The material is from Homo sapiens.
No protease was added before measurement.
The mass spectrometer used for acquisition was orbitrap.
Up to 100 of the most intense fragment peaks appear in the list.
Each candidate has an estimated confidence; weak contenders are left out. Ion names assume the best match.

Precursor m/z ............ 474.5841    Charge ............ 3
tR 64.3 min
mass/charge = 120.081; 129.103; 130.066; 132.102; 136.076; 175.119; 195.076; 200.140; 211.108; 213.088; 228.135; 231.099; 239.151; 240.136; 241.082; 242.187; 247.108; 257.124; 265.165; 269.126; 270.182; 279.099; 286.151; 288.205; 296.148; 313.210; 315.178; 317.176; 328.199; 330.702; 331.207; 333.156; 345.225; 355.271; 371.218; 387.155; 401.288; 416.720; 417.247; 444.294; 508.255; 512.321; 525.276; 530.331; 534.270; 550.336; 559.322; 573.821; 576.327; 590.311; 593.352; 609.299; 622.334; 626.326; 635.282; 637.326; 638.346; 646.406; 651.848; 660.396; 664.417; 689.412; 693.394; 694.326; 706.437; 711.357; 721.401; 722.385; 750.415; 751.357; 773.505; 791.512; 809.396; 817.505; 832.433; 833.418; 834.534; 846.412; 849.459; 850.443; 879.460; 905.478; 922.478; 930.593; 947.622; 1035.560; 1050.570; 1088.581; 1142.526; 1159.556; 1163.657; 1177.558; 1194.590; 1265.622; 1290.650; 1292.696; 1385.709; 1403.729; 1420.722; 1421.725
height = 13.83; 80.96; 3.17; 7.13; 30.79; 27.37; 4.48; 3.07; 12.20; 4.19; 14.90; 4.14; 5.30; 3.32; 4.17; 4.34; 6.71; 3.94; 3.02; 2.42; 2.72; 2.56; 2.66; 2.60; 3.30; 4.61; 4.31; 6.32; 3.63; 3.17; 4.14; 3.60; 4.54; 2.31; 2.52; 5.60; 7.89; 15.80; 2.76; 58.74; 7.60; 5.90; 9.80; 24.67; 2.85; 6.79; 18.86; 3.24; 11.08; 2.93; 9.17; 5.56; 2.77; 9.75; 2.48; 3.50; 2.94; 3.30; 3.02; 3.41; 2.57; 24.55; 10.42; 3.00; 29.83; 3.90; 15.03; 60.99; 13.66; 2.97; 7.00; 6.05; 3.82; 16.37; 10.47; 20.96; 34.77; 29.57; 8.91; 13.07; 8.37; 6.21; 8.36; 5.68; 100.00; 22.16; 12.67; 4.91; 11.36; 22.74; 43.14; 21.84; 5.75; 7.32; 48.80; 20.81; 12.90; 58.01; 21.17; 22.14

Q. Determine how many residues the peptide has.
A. 11 residues long.

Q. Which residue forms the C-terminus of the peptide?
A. Leucine or isoleucine [L/I].

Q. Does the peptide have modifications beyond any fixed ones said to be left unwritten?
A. No, none to report.

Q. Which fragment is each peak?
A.
| m/z | ion |
|---|---|
| 132.102 | y1 |
| 401.288 | y3 |
| 530.331 | y4 |
| 693.394 | y5 |
| 750.415 | y6 |
| 879.460 | y7 |
| 1035.560 | y8 |
| 1163.657 | y9 |
| 1292.696 | y10 |
| 1177.558 | b9 |
| 1290.650 | b10 |
| 512.321 | y4-18 |
| 573.821 | y9-17^2+ |
| 241.082 | b2-18 |
| 525.276 | b4-18 |
| 1159.556 | b9-18 |
| 231.099 | a2 |
| 136.076 | Y immonium |

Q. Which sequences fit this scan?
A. EEKREGYERLL - 0.99

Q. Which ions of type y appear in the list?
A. y1, y3, y4, y5, y6, y7, y8, y9 and y10.

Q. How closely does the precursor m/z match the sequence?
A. Referenced to the computed m/z of 474.5843, the error is -0.4 ppm.